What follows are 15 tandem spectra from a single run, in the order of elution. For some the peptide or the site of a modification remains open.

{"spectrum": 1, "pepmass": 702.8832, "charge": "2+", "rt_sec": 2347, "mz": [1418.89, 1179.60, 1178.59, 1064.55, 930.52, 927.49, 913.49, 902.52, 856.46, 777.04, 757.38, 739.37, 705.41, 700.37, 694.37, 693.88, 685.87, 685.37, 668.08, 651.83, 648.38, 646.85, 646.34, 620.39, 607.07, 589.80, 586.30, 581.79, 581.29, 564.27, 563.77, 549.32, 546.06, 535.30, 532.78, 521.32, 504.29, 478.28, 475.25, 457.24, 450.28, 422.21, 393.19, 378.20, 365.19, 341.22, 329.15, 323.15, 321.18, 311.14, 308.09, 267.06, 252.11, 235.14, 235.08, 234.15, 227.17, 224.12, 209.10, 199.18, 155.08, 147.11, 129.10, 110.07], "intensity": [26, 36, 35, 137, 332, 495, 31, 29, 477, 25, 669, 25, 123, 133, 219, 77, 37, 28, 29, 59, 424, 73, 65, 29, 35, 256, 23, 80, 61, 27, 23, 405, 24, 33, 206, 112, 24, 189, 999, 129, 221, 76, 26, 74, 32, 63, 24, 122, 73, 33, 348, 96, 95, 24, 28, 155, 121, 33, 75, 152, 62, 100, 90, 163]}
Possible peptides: {"LLNHAVGPQPGSSK": "fair"}
Observed mass: 1403.752 Da
What each peak is: immonium H (110.07), y1-H2O (129.10), y1 (147.11), internal-GP (155.08), a2 (199.18), internal-HA (209.10), internal-NH-CO (224.12), b2 (227.17), y2 (234.15), internal-NH (252.11), y3 (321.18), internal-NHA (323.15), internal-PGSS (329.15), b3 (341.22), internal-LNH (365.19), y4 (378.20), internal-NHAV (422.21), a4 (450.28), y5-H2O (457.24), y5 (475.25), b4 (478.28), a5 (521.32), y11 2+ (532.78), b5 (549.32), y12-NH3 2+ (581.29), y12-NH3 2+ 13C (581.79), y12 2+ (589.80), a6 (620.39), y13 2+ (646.34), y13 2+ 13C (646.85), b6 (648.38), precursor-H2O 2+ (693.88), precursor-NH3 2+ (694.37), y7 (700.37), b7 (705.41), y8 (757.38), y9 (856.46), a9 (902.52), b9-NH3 (913.49), y10 (927.49), b9 (930.52), y11 (1064.55), y12 (1178.59)

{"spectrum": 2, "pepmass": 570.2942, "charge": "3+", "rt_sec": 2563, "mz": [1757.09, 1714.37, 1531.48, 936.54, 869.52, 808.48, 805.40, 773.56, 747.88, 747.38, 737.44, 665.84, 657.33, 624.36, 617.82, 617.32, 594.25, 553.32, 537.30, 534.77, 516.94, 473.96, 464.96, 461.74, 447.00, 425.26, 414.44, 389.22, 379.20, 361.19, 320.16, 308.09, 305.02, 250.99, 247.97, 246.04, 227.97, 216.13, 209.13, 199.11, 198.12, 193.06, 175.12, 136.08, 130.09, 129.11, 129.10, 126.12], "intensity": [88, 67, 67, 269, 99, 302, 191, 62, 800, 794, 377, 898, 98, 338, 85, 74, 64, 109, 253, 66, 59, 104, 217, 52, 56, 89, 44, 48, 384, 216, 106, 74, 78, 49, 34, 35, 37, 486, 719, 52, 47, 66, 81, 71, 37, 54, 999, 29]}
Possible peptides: {"SKYPC[Carbamidomethyl]HQALAQHLR": "fair"}
Observed mass: 1707.861 Da
What each peak is: immonium Y (136.08), y1 (175.12), b2-H2O (198.12), b2-NH3 (199.11), b2 (216.13), b3-H2O (361.19), b3 (379.20), internal-KYP (389.22), y3 (425.26), y9 2+ (537.30), y4 (553.32), internal-PC[Carbamidomethyl]HQA (594.25), y10 2+ (617.32), y10 2+ 13C (617.82), y5 (624.36), y11-NH3 2+ (657.33), y11 2+ (665.84), y6 (737.44), y12 2+ (747.38), y12 2+ 13C (747.88), y7 (808.48), y8 (936.54)

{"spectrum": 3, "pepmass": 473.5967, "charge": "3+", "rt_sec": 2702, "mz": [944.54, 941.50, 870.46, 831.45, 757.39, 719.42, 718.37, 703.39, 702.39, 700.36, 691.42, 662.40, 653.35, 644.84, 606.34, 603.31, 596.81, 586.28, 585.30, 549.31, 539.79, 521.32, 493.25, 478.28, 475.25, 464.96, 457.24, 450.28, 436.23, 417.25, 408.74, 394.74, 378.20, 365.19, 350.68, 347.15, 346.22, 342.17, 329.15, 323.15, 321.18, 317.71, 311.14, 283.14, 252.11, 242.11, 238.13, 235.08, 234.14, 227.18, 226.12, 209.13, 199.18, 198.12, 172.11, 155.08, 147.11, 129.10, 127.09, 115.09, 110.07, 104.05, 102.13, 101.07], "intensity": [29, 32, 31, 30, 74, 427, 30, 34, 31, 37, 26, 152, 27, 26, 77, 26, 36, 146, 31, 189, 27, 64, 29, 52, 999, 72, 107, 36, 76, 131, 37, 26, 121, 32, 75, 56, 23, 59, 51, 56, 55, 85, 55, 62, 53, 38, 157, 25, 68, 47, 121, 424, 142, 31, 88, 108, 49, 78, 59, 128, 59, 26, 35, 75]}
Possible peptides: {"LLNHAVGPQPGSTK": "tentative"}
Observed mass: 1417.768 Da
What each peak is: immonium Q (101.07), immonium H (110.07), y1-H2O (129.10), y1 (147.11), a2 (199.18), b2 (227.18), a4 (450.28), b4 (478.28), a5 (521.32), y11 2+ (539.79), b5 (549.31), y12 2+ (596.81), y13-NH3 2+ (644.84), y13 2+ (653.35), y9 (870.46), y10 (941.50)

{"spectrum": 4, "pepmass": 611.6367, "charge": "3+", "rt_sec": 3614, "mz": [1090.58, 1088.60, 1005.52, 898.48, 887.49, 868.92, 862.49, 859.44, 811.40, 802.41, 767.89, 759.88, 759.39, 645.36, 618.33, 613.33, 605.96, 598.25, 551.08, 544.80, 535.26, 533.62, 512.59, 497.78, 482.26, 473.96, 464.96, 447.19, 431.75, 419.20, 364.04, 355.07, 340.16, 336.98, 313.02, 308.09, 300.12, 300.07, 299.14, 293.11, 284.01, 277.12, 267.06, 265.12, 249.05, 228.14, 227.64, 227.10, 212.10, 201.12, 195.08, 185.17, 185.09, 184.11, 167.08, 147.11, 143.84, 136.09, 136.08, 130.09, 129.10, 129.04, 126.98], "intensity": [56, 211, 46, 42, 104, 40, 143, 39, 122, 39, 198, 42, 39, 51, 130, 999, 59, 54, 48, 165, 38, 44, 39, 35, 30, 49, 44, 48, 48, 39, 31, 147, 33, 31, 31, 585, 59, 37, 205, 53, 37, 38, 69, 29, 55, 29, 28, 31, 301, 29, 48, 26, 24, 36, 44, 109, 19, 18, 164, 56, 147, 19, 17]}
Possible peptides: {"PNSPSDFPEGLGHITHK": "good"}
Modifications: none; Intensity explained: 40%; Observed mass: 1831.888 Da; Residues the ladder does not order: P1-N2, P4-D6, P8-E9, G10-H16
What each peak is: y1-H2O (129.10), y1-NH3 (130.09), y1 (147.11), a2 (184.11), b2-NH3 (195.08), b2 (212.10), internal-GLG (228.14), b3 (299.14), internal-PSD (300.12), y8 2+ (431.75), internal-PSDF (447.19), y10 2+ (544.80), b6 (598.25), precursor-NH3 3+ (605.96), y11 2+ (618.33), y14-NH3 2+ (759.39), y14 2+ (767.89), y15-H2O 2+ (802.41), y15 2+ (811.40), y8 (862.49), y10 (1088.60)

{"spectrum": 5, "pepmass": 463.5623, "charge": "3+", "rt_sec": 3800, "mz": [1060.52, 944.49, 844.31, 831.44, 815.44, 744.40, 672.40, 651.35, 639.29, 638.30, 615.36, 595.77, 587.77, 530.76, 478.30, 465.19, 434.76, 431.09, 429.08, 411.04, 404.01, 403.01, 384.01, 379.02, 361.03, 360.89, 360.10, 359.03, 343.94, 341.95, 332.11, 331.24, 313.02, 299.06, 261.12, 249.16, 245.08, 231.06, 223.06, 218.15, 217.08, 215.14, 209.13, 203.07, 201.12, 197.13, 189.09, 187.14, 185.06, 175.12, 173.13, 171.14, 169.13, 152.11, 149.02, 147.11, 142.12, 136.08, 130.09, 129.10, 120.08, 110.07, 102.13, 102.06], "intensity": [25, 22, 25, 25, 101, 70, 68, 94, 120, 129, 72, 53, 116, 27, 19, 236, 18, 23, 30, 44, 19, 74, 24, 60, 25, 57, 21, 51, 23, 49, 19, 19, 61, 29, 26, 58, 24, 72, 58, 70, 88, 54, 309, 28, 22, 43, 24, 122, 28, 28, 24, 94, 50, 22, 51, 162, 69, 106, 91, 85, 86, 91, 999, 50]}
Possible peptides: {"LTDDEAEHFLAK": "fair"}
Observed mass: 1387.665 Da
What each peak is: immonium E (102.06), immonium H (110.07), immonium F (120.08), y1-H2O (129.10), y1-NH3 (130.09), y1 (147.11), a2 (187.14), b2-H2O (197.13), y2-NH3 (201.12), b2 (215.14), y2 (218.15), y3 (331.24), internal-TDD (332.11), internal-DDE (360.10), y4 (478.30), y10 2+ (587.77), y5 (615.36), y11 2+ (638.30), y6 (744.40), y7 (815.44), y8 (944.49)

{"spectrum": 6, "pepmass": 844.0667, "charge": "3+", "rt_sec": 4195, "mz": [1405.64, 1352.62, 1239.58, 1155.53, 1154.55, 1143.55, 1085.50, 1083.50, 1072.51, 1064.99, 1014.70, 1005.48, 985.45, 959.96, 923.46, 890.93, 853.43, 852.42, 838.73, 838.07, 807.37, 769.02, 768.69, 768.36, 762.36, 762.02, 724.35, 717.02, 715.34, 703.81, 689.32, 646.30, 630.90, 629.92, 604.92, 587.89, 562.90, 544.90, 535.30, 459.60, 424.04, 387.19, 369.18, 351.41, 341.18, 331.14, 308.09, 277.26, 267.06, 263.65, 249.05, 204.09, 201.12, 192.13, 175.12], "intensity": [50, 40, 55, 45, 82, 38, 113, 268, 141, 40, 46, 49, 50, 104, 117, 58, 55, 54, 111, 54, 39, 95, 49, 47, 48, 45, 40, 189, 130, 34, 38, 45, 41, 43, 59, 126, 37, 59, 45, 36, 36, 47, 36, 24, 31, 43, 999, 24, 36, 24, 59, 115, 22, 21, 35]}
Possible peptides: {"LDGTPEHYVINHAC[Carbamidomethyl]ATSENVFR": "good"}
Modifications: carbamidomethylation on C14; Intensity explained: 27%; Observed mass: 2529.178 Da; Residues the ladder does not order: L1-T4, P5-H7, Y8-I10, H12-A13, T16-E18, N19-F21
What each peak is: y1 (175.12), a2 (201.12), b4-H2O (369.18), b4 (387.19), y4 (535.30), y11 2+ (646.30), b13-H2O 2+ (715.34), b13 2+ (724.35), precursor-H2O 3+ (838.07), y7 (852.42), y7 13C (853.43), y15 2+ (890.93), y8 (923.46), y18 2+ (1072.51), y9 (1083.50), y12 (1405.64)

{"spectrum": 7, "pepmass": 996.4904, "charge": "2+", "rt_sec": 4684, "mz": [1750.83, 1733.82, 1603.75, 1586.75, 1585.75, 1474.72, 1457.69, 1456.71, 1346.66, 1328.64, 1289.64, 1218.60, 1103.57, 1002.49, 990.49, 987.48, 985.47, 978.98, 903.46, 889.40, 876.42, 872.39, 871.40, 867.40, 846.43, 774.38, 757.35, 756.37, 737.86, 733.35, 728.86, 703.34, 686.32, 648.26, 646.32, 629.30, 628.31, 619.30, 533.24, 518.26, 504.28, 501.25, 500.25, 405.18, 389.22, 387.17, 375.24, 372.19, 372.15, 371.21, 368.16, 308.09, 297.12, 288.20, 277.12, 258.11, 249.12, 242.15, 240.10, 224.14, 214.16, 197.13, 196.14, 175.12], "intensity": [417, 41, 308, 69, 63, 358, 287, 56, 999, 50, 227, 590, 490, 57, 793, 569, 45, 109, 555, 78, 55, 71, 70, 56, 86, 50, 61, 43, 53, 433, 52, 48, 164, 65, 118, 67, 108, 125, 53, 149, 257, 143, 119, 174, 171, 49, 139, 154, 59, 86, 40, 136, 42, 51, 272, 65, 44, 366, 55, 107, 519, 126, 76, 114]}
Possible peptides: {"QIFEQGADLSGINDESLR": "fair"}
Observed mass: 1990.966 Da
What each peak is: y1 (175.12), a2 (214.16), b2-H2O (224.14), internal-EQ-H2O (240.10), b2 (242.15), internal-FE-CO (249.12), internal-EQ (258.11), internal-FE (277.12), y2 (288.20), b3-H2O (371.21), internal-QGAD (372.15), b3-NH3 (372.19), y3 (375.24), internal-FEQ-H2O (387.17), b3 (389.22), internal-FEQ (405.18), b4-H2O (500.25), y4 (504.28), b4 (518.26), y5 (619.30), b5-H2O (628.31), b5-NH3 (629.30), b5 (646.32), b6-NH3 (686.32), b6 (703.34), y14-H2O 2+ (728.86), y6 (733.35), y14 2+ (737.86), b7-H2O (756.37), b7-NH3 (757.35), b7 (774.38), y7 (846.43), y16-NH3 2+ (867.40), b8-H2O (871.40), b8 (889.40), y8 (903.46), b9-NH3 (985.47), precursor-H2O 2+ (987.48), y9 (990.49), b9 (1002.49), y10 (1103.57), y11 (1218.60), y12 (1289.64), y13-H2O (1328.64), y13 (1346.66), y14-H2O (1456.71), y14-NH3 (1457.69), y14 (1474.72), y15-H2O (1585.75), y15-H2O 13C (1586.75), y15 (1603.75), y16-NH3 (1733.82), y16 (1750.83)

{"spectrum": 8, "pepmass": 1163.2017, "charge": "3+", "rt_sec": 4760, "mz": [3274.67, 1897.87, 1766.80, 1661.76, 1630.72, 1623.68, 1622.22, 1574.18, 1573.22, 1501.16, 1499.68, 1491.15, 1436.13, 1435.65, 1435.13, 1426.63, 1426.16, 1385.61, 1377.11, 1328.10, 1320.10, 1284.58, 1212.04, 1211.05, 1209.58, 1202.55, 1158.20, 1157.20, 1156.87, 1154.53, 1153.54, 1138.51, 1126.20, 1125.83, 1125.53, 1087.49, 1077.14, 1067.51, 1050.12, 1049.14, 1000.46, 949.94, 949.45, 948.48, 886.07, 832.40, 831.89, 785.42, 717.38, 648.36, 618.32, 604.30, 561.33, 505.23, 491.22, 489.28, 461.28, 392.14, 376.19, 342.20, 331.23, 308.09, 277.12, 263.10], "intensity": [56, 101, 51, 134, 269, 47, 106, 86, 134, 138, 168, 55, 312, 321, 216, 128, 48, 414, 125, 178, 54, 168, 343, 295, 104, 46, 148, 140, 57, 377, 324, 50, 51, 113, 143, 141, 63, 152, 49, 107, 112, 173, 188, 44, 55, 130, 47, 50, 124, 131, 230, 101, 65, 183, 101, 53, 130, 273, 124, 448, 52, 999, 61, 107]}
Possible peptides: {"IIDFEVDSFN[Deamidated]GDHVHVGEHEFNYHSTEALK isolated at M+1": "good"}
Modifications: deamidation on N10; Intensity explained: 61%; Observed mass: 3486.583 Da (M+1 peak); Residues the ladder does not order: G11-D12, H13-V14, H15-V16, G17-E20, F21-N22, T26-E27, A28-K30
What each peak is: internal-DF (263.10), internal-FE (277.12), y3 (331.23), b3 (342.20), internal-IDF (376.19), internal-DFE (392.14), a4 (461.28), b4 (489.28), internal-DFEV (491.22), internal-IDFE (505.23), y5 (561.33), b5 (618.32), y6 (648.36), b6 (717.38), y7 (785.42), b7 (832.40), y8 (948.48), y16 2+ (949.45), y27 3+ (1049.14), y18 2+ (1067.51), y28 3+ (1087.49), y20 2+ (1153.54), precursor-H2O 3+ (1156.87), precursor-NH3 3+ (1157.20), y21-NH3 2+ (1202.55), y10 (1209.58), y21 2+ (1211.05), y22 2+ (1284.58), y23 2+ (1328.10), y24-NH3 2+ (1377.11), y24 2+ (1385.61), y25-H2O 2+ (1426.16), y25-NH3 2+ (1426.63), y25 2+ (1435.13), y26-NH3 2+ (1491.15), y26 2+ (1499.68), y27 2+ (1573.22), y28-NH3 2+ (1622.22), y28 2+ (1630.72), y14 (1661.76), y16 (1897.87)

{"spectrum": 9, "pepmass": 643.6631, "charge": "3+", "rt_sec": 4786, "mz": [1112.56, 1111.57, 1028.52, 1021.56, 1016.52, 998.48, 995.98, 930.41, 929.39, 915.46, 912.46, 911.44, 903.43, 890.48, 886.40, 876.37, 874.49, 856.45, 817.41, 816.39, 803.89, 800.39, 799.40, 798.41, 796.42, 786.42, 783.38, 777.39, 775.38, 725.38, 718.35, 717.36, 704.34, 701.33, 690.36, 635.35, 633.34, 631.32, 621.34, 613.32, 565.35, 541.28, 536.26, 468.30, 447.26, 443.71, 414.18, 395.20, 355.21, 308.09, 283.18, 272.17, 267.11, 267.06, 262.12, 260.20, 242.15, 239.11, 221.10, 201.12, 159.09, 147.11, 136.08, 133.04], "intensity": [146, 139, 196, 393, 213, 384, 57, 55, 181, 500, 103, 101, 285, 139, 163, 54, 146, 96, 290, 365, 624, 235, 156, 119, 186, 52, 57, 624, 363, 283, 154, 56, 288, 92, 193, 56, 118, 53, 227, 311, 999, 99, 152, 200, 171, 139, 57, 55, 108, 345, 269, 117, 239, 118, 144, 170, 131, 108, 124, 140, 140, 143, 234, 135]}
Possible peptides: {"FNIQNTVISDAC[Carbamidomethyl]PPVPR isolated at M+1": "firm"}
Modifications: carbamidomethylation on C12; Intensity explained: 38%; Observed mass: 1927.967 Da (M+1 peak); Residues the ladder does not order: F1-N2, Q4-T6, P14-V15, P16-R17
What each peak is: immonium C(cam) (133.04), b2 (262.12), y2 (272.17), y5 2+ (283.18), y4 (468.30), y5 (565.35), a6 (690.36), b6-NH3 (701.33), b6 (718.35), y6 (725.38), y14 2+ (777.39), y7 (796.42), b7-H2O (799.40), b7-NH3 (800.39), b7 (817.41), y8 (911.44), y9 (998.48), y10 (1111.57), y10 13C (1112.56)

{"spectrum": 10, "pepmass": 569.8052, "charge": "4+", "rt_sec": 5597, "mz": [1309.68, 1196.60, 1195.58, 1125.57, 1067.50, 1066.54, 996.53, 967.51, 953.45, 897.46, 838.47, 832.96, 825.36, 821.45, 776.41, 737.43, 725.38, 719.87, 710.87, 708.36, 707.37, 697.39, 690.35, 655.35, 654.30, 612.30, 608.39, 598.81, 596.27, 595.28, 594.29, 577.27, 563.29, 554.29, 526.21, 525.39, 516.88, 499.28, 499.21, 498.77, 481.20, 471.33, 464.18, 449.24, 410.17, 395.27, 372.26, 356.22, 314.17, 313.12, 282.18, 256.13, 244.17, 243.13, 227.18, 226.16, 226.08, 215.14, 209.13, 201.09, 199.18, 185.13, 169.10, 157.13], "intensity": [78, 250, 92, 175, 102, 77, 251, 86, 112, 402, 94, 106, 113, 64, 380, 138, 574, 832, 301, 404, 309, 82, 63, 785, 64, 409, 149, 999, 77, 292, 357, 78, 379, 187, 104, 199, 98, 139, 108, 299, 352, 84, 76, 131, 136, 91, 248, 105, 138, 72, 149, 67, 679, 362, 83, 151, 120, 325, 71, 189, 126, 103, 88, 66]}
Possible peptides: {"ENSPALLLELAEVC[Carbamidomethyl]EHVKPK": "fair"}
Observed mass: 2275.192 Da
What each peak is: internal-AL-CO (157.13), internal-PA (169.10), internal-AL (185.13), internal-LL-CO (199.18), internal-AE (201.09), internal-LE-CO (215.14), b2-H2O (226.08), y2-H2O (226.16), internal-LL (227.18), internal-LE (243.13), y2 (244.17), internal-SPA (256.13), internal-PAL (282.18), b3-H2O (313.12), internal-ELA (314.17), internal-LLE (356.22), y3 (372.26), internal-PALL (395.27), b4-H2O (410.17), y7 2+ (449.24), y4 (471.33), b5-H2O (481.20), y8 2+ (498.77), internal-VC[Carbamidomethyl]EH (526.21), y9-H2O 2+ (554.29), y9 2+ (563.29), b6-H2O (594.29), b6-NH3 (595.28), y10 2+ (598.81), y5 (608.39), b6 (612.30), y11 2+ (655.35), a7 (697.39), b7-H2O (707.37), b7-NH3 (708.36), y12-H2O 2+ (710.87), y12 2+ (719.87), b7 (725.38), y6 (737.43), y13 2+ (776.41), b8-NH3 (821.45), y14 2+ (832.96), b8 (838.47), y7 (897.46), b9 (967.51), y8 (996.53), y9 (1125.57), y10 (1196.60)

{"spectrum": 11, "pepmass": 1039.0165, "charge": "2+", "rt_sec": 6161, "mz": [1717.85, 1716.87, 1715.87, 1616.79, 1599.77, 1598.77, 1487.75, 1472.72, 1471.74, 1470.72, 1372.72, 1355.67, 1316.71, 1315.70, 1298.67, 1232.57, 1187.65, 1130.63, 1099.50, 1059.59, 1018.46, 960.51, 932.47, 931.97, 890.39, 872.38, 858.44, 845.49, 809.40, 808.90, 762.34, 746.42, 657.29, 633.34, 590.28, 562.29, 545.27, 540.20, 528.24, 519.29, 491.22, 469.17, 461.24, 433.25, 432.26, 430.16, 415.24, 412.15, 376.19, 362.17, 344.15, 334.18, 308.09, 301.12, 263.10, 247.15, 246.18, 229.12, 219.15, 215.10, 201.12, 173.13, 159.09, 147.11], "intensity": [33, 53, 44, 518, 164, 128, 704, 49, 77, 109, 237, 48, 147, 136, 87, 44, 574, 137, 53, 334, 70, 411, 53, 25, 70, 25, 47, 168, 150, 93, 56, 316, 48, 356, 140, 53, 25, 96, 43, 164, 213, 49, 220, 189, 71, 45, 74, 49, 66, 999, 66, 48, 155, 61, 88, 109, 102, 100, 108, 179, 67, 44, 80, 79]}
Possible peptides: {"VDFVEN[Deamidated]GQGAVDVINSWVK": "firm"}
Modifications: deamidation on N6; Intensity explained: 92%; Observed mass: 2076.018 Da; Residues the ladder does not order: V1-D2
What each peak is: y1 (147.11), immonium W (159.09), internal-VE-CO (201.12), b2 (215.10), internal-FV-CO (219.15), internal-VE (229.12), y2 (246.18), internal-FV (247.15), internal-DF (263.10), internal-N[Deamidated]GQ (301.12), a3 (334.18), internal-VEN[Deamidated] (344.15), b3 (362.17), internal-FVE (376.19), y3-NH3 (415.24), internal-EN[Deamidated]GQ (430.16), y3 (432.26), a4 (433.25), b4 (461.24), internal-DFVE (491.22), y4 (519.29), a5 (562.29), b5 (590.28), y5 (633.34), y6 (746.42), b7 (762.34), y15 2+ (808.90), y15 2+ 13C (809.40), y7 (845.49), y16 2+ (858.44), b8-H2O (872.38), b8 (890.39), y17 2+ (931.97), y17 2+ 13C (932.47), y8 (960.51), b10 (1018.46), y9 (1059.59), b11-H2O (1099.50), y10 (1130.63), y11 (1187.65), y12-NH3 (1298.67), y12 (1315.70), y12 13C (1316.71), y13 (1372.72), y14-NH3 (1470.72), y14 (1487.75), y15-H2O (1598.77), y15-NH3 (1599.77), y15 (1616.79), y16 (1715.87), y16 13C (1716.87)

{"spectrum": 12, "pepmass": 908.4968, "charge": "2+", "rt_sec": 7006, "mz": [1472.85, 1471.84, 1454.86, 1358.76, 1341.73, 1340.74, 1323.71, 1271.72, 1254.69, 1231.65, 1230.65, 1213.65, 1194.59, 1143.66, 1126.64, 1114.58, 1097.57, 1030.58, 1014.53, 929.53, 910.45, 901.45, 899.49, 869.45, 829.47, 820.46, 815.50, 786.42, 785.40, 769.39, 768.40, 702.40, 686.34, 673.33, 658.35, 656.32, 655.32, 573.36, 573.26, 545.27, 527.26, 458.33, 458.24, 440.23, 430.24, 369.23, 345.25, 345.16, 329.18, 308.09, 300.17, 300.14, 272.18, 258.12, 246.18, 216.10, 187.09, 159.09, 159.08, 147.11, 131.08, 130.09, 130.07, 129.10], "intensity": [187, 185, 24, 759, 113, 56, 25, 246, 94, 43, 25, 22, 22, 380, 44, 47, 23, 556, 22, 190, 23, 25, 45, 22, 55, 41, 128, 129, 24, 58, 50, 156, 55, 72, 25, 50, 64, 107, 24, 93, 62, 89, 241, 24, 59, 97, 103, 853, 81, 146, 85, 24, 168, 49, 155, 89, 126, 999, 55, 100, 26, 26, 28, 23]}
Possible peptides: {"SAWLSQLTNLEDLVVK": "fair"}
Observed mass: 1814.979 Da
What each peak is: y1-H2O (129.10), y1-NH3 (130.09), a2 (131.08), y1 (147.11), b2 (159.08), immonium W (159.09), internal-SQ (216.10), y2 (246.18), internal-AW (258.12), internal-WL-CO (272.18), internal-WL (300.17), internal-LSQ (329.18), b3 (345.16), y3 (345.25), a4 (430.24), b4-H2O (440.23), b4 (458.24), y4 (458.33), b5-H2O (527.26), b5 (545.27), y5 (573.36), b6-H2O (655.32), b6 (673.33), y6 (702.40), b7-H2O (768.40), b7-NH3 (769.39), b7 (786.42), y7 (815.50), y14-H2O 2+ (820.46), y14 2+ (829.47), b8-H2O (869.45), precursor-H2O 2+ (899.49), y8 (929.53), y9 (1030.58), b10-NH3 (1097.57), b10 (1114.58), y10-NH3 (1126.64), y10 (1143.66), y11-NH3 (1254.69), y11 (1271.72), y12-H2O (1340.74), y12-NH3 (1341.73), y12 (1358.76), y13 (1471.84), y13 13C (1472.85)

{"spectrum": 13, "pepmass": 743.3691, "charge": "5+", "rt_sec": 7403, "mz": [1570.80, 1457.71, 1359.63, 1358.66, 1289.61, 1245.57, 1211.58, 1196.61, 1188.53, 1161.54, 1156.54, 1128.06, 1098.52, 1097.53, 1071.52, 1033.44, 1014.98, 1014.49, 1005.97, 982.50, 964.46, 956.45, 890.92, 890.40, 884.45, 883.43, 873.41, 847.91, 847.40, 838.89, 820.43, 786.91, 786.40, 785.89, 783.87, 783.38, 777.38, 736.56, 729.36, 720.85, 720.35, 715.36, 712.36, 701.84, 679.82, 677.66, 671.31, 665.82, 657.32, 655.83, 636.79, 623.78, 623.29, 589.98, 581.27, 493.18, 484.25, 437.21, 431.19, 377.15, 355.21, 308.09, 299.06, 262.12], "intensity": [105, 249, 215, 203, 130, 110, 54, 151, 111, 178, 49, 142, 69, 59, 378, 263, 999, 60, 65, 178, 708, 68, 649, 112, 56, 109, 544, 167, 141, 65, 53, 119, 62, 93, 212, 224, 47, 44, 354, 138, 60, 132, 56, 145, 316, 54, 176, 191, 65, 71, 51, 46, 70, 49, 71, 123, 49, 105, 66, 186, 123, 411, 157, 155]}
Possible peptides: {"FNDVGEEHFIGLVLITFSQYLQKC[Carbamidomethyl]PYEEHAK isolated at M+1": "firm"}
Modifications: carbamidomethylation on C24; Intensity explained: 72%; Observed mass: 3711.809 Da (M+1 peak); Residues the ladder does not order: F1-N2, V4-I10, P25-E27, H29-K31
What each peak is: b2 (262.12), y3 (355.21), b3 (377.15), y7 2+ (437.21), y4 (484.25), y9 2+ (581.27), b11 2+ (623.29), y10-NH3 2+ (636.79), b12-NH3 2+ (671.31), b12 2+ (679.82), y11 2+ (701.84), b13-H2O 2+ (720.35), b13-NH3 2+ (720.85), b13 2+ (729.36), b14-NH3 2+ (777.38), y12 2+ (783.38), b14 2+ (785.89), y13-NH3 2+ (838.89), y13 2+ (847.40), y13 2+ 13C (847.91), y7 (873.41), b16-NH3 2+ (884.45), y14 2+ (890.92), y15 2+ (964.46), y16-H2O 2+ (1005.97), y16 2+ (1014.98), y8 (1033.44), y17 2+ (1071.52), y18 2+ (1128.06), y9 (1161.54), b10 (1188.53), b11 (1245.57), y10 (1289.61), b12 (1358.66), b13 (1457.71), b14 (1570.80)

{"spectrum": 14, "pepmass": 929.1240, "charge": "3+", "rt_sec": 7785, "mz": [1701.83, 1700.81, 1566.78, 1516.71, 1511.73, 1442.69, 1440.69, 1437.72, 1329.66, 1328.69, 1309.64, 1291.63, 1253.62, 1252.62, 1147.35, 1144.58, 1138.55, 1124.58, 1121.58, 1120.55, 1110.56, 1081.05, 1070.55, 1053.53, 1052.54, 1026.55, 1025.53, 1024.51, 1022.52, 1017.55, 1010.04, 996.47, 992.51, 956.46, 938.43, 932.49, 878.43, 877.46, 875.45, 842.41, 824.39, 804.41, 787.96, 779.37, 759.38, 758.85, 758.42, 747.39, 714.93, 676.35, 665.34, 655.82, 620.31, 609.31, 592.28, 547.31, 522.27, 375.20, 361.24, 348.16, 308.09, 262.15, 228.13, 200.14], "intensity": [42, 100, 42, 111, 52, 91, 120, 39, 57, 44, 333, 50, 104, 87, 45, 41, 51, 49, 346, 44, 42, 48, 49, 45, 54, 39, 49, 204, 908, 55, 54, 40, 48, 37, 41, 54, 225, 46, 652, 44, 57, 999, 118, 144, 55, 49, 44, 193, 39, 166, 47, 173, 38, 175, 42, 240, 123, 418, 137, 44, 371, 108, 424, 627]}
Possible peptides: {"NIFFSPYSISTAM[Oxidation]GMVFAGAEGETLK isolated at M+1": "good"}
Modifications: oxidation on M13; Intensity explained: 66%; Observed mass: 2784.350 Da (M+1 peak); Residues the ladder does not order: N1-I2, P6-S8, I9-M13, G22-E23, T24-K26
What each peak is: a2 (200.14), b2 (228.13), internal-SPY (348.16), y3 (361.24), b3 (375.20), b4 (522.27), y5 (547.31), b5-NH3 (592.28), b5 (609.31), y6 (676.35), y7 (747.39), y8 (804.41), y9 (875.45), b8-H2O (938.43), b8 (956.46), y10 (1022.52), y11 (1121.58), b10-H2O (1138.55), y12 (1252.62), y12 13C (1253.62), y13-H2O (1291.63), y13 (1309.64)

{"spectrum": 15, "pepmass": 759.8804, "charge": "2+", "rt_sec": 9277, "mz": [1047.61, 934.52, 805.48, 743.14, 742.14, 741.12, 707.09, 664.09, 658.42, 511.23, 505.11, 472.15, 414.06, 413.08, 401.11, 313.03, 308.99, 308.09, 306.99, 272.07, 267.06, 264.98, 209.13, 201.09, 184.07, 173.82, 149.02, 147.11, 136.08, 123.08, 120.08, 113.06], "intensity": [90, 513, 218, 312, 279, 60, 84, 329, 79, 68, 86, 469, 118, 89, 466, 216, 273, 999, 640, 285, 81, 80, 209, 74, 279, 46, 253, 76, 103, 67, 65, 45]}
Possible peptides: {"C[Pyro-carbamidomethyl]GAEAIEFGEILVK": "fair"}
Observed mass: 1517.746 Da
What each peak is: immonium F (120.08), y1 (147.11), b3 (272.07), b4 (401.11), b5 (472.15), y6 (658.42), y7 (805.48), y8 (934.52), y9 (1047.61)

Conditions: Saliva collected into 2% pilocarpine-PBS; about 2 µg protein digested in-solution with trypsin in 2 M urea, reduced with TCEP, alkylated with iodoacetamide; nanoflow LC-MS/MS on a Q Exactive; spectral counting (NSAF). Sample conditions: organism: Ixodes scapularis; material: saliva. The proteins underwent trypsin digestion. Instrument: Q Exactive.